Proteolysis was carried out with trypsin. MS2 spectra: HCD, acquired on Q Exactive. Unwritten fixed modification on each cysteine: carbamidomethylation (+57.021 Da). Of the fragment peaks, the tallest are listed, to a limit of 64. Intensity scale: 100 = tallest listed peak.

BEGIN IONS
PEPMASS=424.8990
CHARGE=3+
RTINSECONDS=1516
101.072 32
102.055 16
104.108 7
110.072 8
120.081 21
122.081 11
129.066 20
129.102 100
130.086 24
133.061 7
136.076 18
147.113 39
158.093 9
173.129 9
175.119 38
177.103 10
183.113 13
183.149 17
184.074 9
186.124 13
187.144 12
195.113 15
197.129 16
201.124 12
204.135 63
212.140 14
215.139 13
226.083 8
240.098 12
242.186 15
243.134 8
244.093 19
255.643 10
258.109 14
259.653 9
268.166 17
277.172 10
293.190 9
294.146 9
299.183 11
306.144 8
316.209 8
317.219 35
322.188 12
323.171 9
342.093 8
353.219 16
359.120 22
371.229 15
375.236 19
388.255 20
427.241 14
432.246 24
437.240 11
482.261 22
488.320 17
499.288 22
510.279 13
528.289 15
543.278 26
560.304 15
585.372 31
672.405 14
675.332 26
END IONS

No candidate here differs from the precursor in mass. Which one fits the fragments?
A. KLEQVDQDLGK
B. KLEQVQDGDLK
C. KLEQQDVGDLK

A
b and y ions matched in the spectrum: 9 for A, 6 for B and 5 for C.

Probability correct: 99%
Peak labels:
- 101.072: imm(Q)
- 102.055: imm(E)
- 129.102: y1-18
- 130.086: y1-17
- 147.113: y1
- 186.124: y2-18
- 204.135: y2
- 242.186: b2
- 317.219: y3
- 353.219: b3-18
- 359.120: internal DQD
- 371.229: b3
- 432.246: y4
- 482.261: b4-17
- 499.288: b4
- 543.278: y5-17
- 560.304: y5
- 675.332: y6